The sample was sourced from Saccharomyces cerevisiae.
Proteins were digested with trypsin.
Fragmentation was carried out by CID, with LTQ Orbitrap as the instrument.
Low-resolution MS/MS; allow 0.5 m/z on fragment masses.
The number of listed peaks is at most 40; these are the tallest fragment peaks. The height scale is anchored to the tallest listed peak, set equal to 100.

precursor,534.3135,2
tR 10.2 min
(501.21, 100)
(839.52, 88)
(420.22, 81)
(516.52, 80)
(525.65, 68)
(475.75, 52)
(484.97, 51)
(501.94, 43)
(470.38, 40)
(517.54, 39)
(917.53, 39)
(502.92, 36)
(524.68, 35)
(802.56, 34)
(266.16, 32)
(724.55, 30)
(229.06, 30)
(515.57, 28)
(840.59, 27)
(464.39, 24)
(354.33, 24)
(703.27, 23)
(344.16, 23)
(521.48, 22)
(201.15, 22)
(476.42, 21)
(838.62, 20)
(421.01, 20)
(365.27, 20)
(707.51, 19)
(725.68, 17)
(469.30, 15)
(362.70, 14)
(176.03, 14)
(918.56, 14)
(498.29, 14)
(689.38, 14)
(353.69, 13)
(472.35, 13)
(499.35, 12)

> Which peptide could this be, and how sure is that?
VEDQK(+4.03)VVDK(+4.03) (99%)

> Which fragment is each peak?
839.52 -> y7 | 420.22 -> y7²⁺ | 525.65 -> prec-H2O²⁺ | 484.97 -> y8²⁺ | 917.53 -> b8 | 802.56 -> b7 | 266.16 -> y2 | 724.55 -> y6 | 229.06 -> b2 | 840.59 -> y7 isotope | 464.39 -> y4 | 703.27 -> b6 | 344.16 -> b3 | 201.15 -> a2 | 365.27 -> y3 | 707.51 -> y6-NH3 | 725.68 -> y6 isotope | 362.70 -> y6²⁺ | 918.56 -> b8 isotope | 472.35 -> b4

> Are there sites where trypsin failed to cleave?
Zero missed sites.